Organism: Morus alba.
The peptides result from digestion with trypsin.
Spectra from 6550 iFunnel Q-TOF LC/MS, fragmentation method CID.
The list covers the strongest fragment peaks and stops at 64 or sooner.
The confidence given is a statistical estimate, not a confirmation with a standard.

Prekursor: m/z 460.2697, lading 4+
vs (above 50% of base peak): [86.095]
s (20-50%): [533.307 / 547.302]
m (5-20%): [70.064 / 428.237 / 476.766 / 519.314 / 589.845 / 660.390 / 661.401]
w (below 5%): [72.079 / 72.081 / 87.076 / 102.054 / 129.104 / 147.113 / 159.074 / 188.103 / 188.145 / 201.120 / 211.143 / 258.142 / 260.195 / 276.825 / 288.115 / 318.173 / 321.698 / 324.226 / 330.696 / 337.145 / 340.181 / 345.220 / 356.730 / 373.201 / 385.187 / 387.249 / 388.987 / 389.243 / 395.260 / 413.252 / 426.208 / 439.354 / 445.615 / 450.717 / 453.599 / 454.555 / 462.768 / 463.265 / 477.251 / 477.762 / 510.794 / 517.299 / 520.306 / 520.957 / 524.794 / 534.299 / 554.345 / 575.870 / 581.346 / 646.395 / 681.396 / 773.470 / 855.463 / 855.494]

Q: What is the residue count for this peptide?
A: The peptide is 16 residues long.

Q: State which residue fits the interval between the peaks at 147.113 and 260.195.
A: The interval measures 113.082 and matches leucine or isoleucine (L/I), residue mass 113.084.

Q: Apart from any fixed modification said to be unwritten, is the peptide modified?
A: No, none.

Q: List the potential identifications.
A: RKAEQELPLILSAELK
P(correct): 90%
Competing matches: none close

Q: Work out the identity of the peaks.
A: {"immonium P": 70.064, "immonium L/I": 86.095, "immonium E": 102.054, "y1": 147.113, "internal SA": 159.074, "internal LP": 211.143, "y2": 260.195, "internal SAE": 288.115, "b8+++": 318.173, "y6-H2O++": 321.698, "internal LPL": 324.226, "y6++": 330.696, "y7++": 387.249, "y3": 389.243, "b7++": 428.237, "b8++": 476.766, "b9-NH3++": 524.794, "b9++": 533.307, "y5": 547.302, "b10-NH3++": 581.346, "b10++": 589.845, "b11++": 646.395, "y6": 660.390, "b12-NH3++": 681.396, "y7": 773.470, "b7": 855.463}

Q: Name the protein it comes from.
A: VOC domain-containing protein (L484_015849, W9RDZ4, Morus notabilis), residues 58 to 73.